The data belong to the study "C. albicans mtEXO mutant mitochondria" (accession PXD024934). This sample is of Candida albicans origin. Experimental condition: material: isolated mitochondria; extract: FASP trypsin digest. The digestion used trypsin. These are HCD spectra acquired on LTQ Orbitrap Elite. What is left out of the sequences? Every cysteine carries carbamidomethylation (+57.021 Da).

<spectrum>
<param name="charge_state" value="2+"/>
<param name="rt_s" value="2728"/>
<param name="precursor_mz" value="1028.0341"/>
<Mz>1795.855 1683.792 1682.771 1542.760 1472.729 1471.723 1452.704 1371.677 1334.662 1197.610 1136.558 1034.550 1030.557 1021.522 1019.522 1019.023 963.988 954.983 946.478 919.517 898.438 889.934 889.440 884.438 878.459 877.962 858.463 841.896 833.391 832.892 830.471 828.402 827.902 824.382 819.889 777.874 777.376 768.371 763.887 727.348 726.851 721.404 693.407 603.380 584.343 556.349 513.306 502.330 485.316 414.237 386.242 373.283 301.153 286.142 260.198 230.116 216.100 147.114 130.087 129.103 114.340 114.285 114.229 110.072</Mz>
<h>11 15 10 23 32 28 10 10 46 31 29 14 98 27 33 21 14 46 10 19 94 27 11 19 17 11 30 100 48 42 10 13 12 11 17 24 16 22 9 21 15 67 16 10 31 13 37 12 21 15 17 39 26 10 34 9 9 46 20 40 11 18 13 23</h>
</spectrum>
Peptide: KGDIVAHHYDTTNTELIK (0.99)
Precursor error: +5.0 ppm; Backbone bonds with an ion: 14 of 17; Precursor neutral mass: 2054.054 Da
Fragment annotation:
147.11: y1
260.20: y2
373.28: y3
502.33: y4
603.38: y5
919.52: y8
1034.55: y9
1197.61: y10
1334.66: y11
1471.72: y12
1542.76: y13
877.96: y15++
963.99: y17++
301.15: b3
414.24: b4
513.31: b5
584.34: b6
721.40: b7
858.46: b8
1021.52: b9
1136.56: b10
1452.70: b13
726.85: b13++
777.38: b14++
1682.77: b15
841.90: b15++
1795.86: b16
898.44: b16++
954.98: b17++
129.10: y1-H2O
130.09: y1-NH3
768.37: b14-H2O++
832.89: b15-H2O++
833.39: b15-NH3++
889.44: b16-H2O++
889.93: b16-NH3++
946.48: b17-NH3++
386.24: a4
556.35: a6
693.41: a7
830.47: a8
1019.02: precursor-H2O++
1019.52: precursor-NH3++
216.10: internal TN
286.14: internal GDI
110.07: Imm-H
727.35: b13++ iso1
777.87: b14++ iso1
878.46: y15++ iso1
1472.73: y12 iso1